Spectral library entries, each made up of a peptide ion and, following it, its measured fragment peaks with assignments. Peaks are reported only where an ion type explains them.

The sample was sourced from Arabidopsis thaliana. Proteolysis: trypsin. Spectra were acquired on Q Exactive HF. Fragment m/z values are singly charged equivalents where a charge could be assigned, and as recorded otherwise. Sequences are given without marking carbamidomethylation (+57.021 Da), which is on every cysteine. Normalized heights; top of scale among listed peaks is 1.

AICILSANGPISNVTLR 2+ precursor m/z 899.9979
- 133.043 (0.18) <immonium C(cam)>
- 157.134 (0.06) <a2>
- 173.128 (0.09) <int LS-CO>
- 175.119 (0.08) <y1>
- 183.113 (0.02) <int LS-H2O>
- 185.128 (0.08) <b2>
- 201.124 (0.02) <int LS>
- 227.175 (0.01) <int IL>
- 246.127 (0.15) <int IC-CO>
- 268.165 (0.01) <int GPI>
- 274.122 (0.24) <int IC>
- 288.203 (0.04) <y2>
- 317.164 (0.03) <a3>
- 345.159 (0.84) <b3>
- 385.245 (0.02) <int ILSA>
- 387.206 (0.16) <int ICI>
- 389.251 (0.13) <y3>
- 430.248 (0.07) <a4>
- 458.243 (0.43) <b4>
- 474.239 (0.03) <int CILS>
- 488.319 (0.04) <y4>
- 543.335 (0.05) <a5>
- 571.329 (0.10) <b5>
- 602.364 (0.06) <y5>
- 640.349 (0.04) <b6-H2O>
- 658.361 (0.03) <b6>
- 671.371 (0.02) <y13²⁺>
- 689.395 (0.16) <y6>
- 711.387 (0.03) <b7-H2O>
- 729.398 (0.02) <b7>
- 939.530 (0.01) <y9-NH3>
- 956.552 (0.51) <y9>
- 1053.571 (0.06) <y10-NH3>
- 1070.596 (0.64) <y10>
- 1141.632 (0.43) <y11>
- 1210.657 (0.04) <y12-H2O>
- 1211.641 (0.14) <y12-NH3>
- 1228.664 (1.00) <y12>
- 1323.728 (0.02) <y13-H2O>
- 1324.724 (0.11) <y13-NH3>
- 1341.749 (0.59) <y13>
- 1437.809 (0.03) <y14-NH3>
- 1454.835 (0.15) <y14>
- 1614.858 (0.04) <y15>
Assignment confidence: very strong

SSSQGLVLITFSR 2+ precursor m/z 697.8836
- 147.077 (0.06) <a2>
- 175.072 (0.11) <b2>
- 175.119 (0.23) <y1>
- 244.093 (0.11) <b3-H2O>
- 262.150 (0.07) <y2>
- 270.182 (0.07) <int GLV>
- 273.119 (0.08) <int SQG>
- 299.173 (0.06) <int QGL>
- 372.152 (0.06) <b4-H2O>
- 386.202 (0.05) <int SQGL>
- 398.240 (0.05) <int QGLV>
- 409.220 (0.14) <y3>
- 510.268 (0.48) <y4>
- 532.276 (0.06) <a6>
- 560.275 (0.10) <b6>
- 601.848 (0.05) <y11-H2O²⁺>
- 623.351 (0.47) <y5>
- 641.323 (0.13) <b7-H2O>
- 659.340 (0.17) <b7>
- 736.436 (1.00) <y6>
- 835.505 (0.97) <y7>
- 948.593 (0.28) <y8>
- 1005.612 (0.96) <y9>
- 1115.665 (0.08) <y10-H2O>
- 1133.678 (0.10) <y10>
- 1220.695 (0.07) <y11>
Assignment confidence: very strong

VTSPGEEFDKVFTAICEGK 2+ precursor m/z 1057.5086
- 183.113 (0.16) <b2-H2O>
- 204.134 (0.35) <y2>
- 270.144 (0.25) <b3-H2O>
- 284.124 (0.17) <int PGE>
- 315.166 (0.15) <y3-H2O>
- 333.176 (0.27) <y3>
- 413.166 (0.19) <int PGEE>
- 475.192 (0.08) <y4-H2O>
- 493.207 (1.00) <y4>
- 571.272 (0.08) <b6>
- 606.291 (0.36) <y5>
- 675.263 (0.25) <int PGEEFD>
- 677.329 (0.34) <y6>
- 700.314 (0.09) <b7>
- 778.375 (0.42) <y7>
- 925.443 (0.69) <y8>
- 962.414 (0.10) <b9>
- 1024.514 (0.39) <y9>
- 1090.502 (0.09) <b10>
- 1152.606 (0.41) <y10>
- 1171.561 (0.08) <b11-H2O>
- 1189.572 (0.29) <b11>
- 1267.641 (0.27) <y11>
- 1414.698 (0.37) <y12>
- 1543.745 (0.09) <y13>
- 1621.811 (0.26) <b15>
- 1809.848 (0.30) <y16-NH3>
- 1826.860 (0.24) <y16>
Assignment confidence: very strong

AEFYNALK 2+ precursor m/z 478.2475
- 84.045 (0.04) <immonium E-H2O>
- 84.081 (0.02) <immonium K-NH3>
- 86.097 (0.28) <immonium L/I>
- 102.055 (0.22) <immonium E>
- 120.081 (0.31) <immonium F>
- 129.102 (0.06) <y1-H2O>
- 130.086 (0.06) <y1-NH3>
- 136.076 (0.14) <immonium Y>
- 147.113 (0.14) <y1>
- 158.092 (0.01) <int NA-CO>
- 173.092 (1.00) <a2>
- 186.086 (0.03) <int NA>
- 201.087 (0.60) <b2>
- 260.195 (0.10) <y2>
- 278.111 (0.04) <int YN>
- 283.145 (0.08) <int FY-CO>
- 299.169 (0.03) <int NAL>
- 311.138 (0.04) <int FY>
- 313.222 (0.01) <y3-H2O>
- 331.233 (0.09) <y3>
- 348.154 (0.02) <b3>
- 349.149 (0.09) <int YNA>
- 378.206 (0.06) <y6²⁺>
- 425.180 (0.11) <int FYN>
- 428.249 (0.04) <y4-NH3>
- 445.277 (0.19) <y4>
- 462.234 (0.01) <int YNAL>
- 496.219 (0.11) <int FYNA>
- 591.315 (0.01) <y5-NH3>
- 607.248 (0.01) <b5-H2O>
- 608.232 (0.01) <b5-NH3>
- 608.338 (0.31) <y5>
- 755.407 (0.62) <y6>
- 866.443 (0.02) <y7-H2O>
- 884.447 (0.04) <y7>
Assignment confidence: very strong

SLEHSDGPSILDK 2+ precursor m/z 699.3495
- 110.071 (0.15) <immonium H>
- 129.102 (0.11) <y1-H2O>
- 130.086 (0.06) <y1-NH3>
- 147.113 (0.11) <y1>
- 173.128 (0.09) <a2>
- 183.113 (0.02) <b2-H2O>
- 201.123 (0.21) <b2>
- 244.129 (0.02) <y2-H2O>
- 262.139 (0.11) <y2>
- 375.223 (0.09) <y3>
- 439.230 (0.03) <a4>
- 467.225 (0.06) <b4>
- 554.258 (0.03) <b5>
- 669.282 (0.03) <b6>
- 726.303 (0.01) <b7>
- 729.416 (0.05) <y7>
- 844.442 (0.03) <y8>
- 892.384 (0.04) <b9-H2O>
- 910.387 (0.02) <b9>
- 931.475 (0.14) <y9>
- 1005.464 (0.05) <b10-H2O>
- 1023.469 (0.05) <b10>
- 1050.517 (0.06) <y10-H2O>
- 1068.529 (0.23) <y10>
- 1136.549 (0.03) <b11>
- 1179.563 (0.07) <y11-H2O>
- 1197.572 (0.11) <y11>
- 1251.584 (0.05) <b12>
- 1397.689 (1.00) <precursor>
Assignment confidence: very strong

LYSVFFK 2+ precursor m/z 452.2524
- 72.081 (0.14) <immonium V>
- 84.081 (0.09) <immonium K-NH3>
- 86.097 (1.00) <immonium L/I>
- 120.081 (0.17) <immonium F>
- 129.102 (0.11) <y1-H2O>
- 130.086 (0.06) <y1-NH3>
- 136.076 (0.52) <immonium Y>
- 147.113 (0.14) <y1>
- 159.113 (0.02) <int SV-CO>
- 169.097 (0.03) <int SV-H2O>
- 187.108 (0.05) <int SV>
- 233.092 (0.01) <int YS-H2O>
- 249.160 (0.49) <a2>
- 251.102 (0.10) <int YS>
- 276.171 (0.01) <y2-H2O>
- 277.154 (0.08) <b2>
- 294.181 (0.18) <y2>
- 334.175 (0.11) <int SVF>
- 441.249 (0.13) <y3>
- 540.316 (0.03) <y4>
- 627.351 (0.37) <y5>
- 772.403 (0.01) <y6-H2O>
- 790.411 (0.12) <y6>
Assignment confidence: very strong